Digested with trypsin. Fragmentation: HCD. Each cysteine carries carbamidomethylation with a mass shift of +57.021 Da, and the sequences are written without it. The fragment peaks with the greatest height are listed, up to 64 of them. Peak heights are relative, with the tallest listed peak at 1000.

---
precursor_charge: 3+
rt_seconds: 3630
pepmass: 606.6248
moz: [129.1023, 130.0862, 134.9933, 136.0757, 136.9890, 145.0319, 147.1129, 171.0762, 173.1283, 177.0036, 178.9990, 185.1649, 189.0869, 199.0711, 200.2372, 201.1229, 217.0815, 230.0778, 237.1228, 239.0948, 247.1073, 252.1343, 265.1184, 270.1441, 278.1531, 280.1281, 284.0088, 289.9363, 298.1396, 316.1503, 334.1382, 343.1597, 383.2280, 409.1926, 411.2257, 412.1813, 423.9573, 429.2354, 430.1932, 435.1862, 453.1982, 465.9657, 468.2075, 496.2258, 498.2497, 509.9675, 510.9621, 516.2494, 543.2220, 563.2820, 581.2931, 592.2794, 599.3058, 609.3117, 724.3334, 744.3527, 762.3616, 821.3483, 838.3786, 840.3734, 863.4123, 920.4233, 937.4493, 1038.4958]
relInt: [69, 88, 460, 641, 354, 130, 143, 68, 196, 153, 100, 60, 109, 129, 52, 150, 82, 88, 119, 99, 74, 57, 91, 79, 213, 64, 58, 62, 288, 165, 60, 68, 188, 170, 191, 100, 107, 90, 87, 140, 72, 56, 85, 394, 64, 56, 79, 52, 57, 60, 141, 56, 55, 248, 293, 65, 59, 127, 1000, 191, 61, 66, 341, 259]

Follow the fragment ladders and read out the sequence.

The 3+ precursor ion, m/z 606.6248, has neutral mass 1816.853 Da.

Start at 19.018 (water plus a proton) and follow the y series from the C-terminus:
y1 147.1129: +128.0951 = K
y2 278.1531: +131.0402 = M
y3 409.1926: +131.0395 = M
y4 496.2258: +87.0332 = S
y5 609.3117: +113.0859 = L/I
y6 724.3334: +115.0217 = D
y7 838.3786: +114.0452 = N
y8 937.4493: +99.0707 = V
y9 1038.4958: +101.0465 = T
Whole peptide (MH+) minus the last y ion: 779.36 = an unread stretch

b ions read from the N-terminal end; the starting point is a proton (1.007):
b2 217.0815: +216.0742 = possibly D + T, or E + S (order not shown)
b3 316.1503: +99.0688 = V
b4 429.2354: +113.0851 = L/I

b 429.2354 plus y 1038.4958 differs from the neutral mass plus two protons by 351.14 = an unread stretch

That gives <216.0742>VL<351.14>TVNDLSMMK; these steps do not settle the rest. L is written for L/I.

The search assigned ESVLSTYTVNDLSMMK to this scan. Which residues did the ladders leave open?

ES weighs 216.075, for the gap of 216.0742.
STY weighs 351.143, for the gap of 351.14.
Peptide mass: 1816.859 Da (calculated).

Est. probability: 0.99
Identified fragments: 838.3786 -> y7; 136.0757 -> Y immonium; 496.2258 -> y4; 937.4493 -> y8; 724.3334 -> y6; 298.1396 -> b3-18; 1038.4958 -> y9; 609.3117 -> y5; 278.1531 -> y2; 173.1283 -> int. LS-28; 411.2257 -> b4-18; 409.1926 -> y3; 316.1503 -> b3; 201.1229 -> int. LS; 147.1129 -> y1; 199.0711 -> b2-18; 821.3483 -> y7-17; 237.1228 -> int. TY-28; 189.0869 -> a2; 265.1184 -> int. TY; 429.2354 -> b4; 130.0862 -> y1-17; 230.0778 -> int. ND; 430.1932 -> int. TVND; 217.0815 -> b2; 247.1073 -> int. TY-18; 453.1982 -> int. STYT; 129.1023 -> y1-18; 343.1597 -> int. NDL; 920.4233 -> y8-17; 863.4123 -> b8-18; 762.3616 -> b7-18; 592.2794 -> y5-17; 599.3058 -> b6-18